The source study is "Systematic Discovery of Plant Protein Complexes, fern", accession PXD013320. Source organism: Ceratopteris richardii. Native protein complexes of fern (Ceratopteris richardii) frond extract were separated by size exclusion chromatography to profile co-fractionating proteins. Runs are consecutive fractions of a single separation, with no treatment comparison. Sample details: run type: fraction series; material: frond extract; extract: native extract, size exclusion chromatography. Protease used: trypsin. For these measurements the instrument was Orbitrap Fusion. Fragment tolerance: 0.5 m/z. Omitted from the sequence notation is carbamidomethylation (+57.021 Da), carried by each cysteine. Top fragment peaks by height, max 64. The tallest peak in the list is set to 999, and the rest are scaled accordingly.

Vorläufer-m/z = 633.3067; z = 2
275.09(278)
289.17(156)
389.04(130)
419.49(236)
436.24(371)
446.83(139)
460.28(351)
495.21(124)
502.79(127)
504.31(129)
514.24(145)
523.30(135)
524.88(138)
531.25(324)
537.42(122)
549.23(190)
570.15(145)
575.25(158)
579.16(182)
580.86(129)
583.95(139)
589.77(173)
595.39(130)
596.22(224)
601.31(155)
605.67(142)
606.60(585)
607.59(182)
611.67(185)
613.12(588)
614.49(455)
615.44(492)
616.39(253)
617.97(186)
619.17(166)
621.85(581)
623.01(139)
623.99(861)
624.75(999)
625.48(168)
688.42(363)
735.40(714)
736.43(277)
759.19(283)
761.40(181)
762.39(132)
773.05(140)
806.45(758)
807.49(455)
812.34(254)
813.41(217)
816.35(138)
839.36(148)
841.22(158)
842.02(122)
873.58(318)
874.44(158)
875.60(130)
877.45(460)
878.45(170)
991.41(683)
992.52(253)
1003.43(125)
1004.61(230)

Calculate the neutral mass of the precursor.
Neutral mass: 1264.599 Da; formula: (m/z − 1.00728) × 2.

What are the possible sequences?
NCNAAVSLFNR (prob. 0.99)

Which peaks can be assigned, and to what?
  289.17 y2
  436.24 y3
  549.23 y4
  735.40 y6
  806.45 y7
  877.45 y8
  991.41 y9
  275.09 b2
  389.04 b3
  460.28 b4
  812.34 b8-H2O
  531.25 b5 or y4-H2O
  623.99 p-H2O^2+
  736.43 y6 isotope
  807.49 y7 isotope
  878.45 y8 isotope
  992.52 y9 isotope

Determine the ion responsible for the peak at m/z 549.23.
The signal at m/z 549.23 is annotated y4: the last 4 residues (LFNR), charge 1+.

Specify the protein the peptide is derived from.
Lipoxygenase (KP509_38G012900, A0A8T2Q1X5), residues 857 to 867.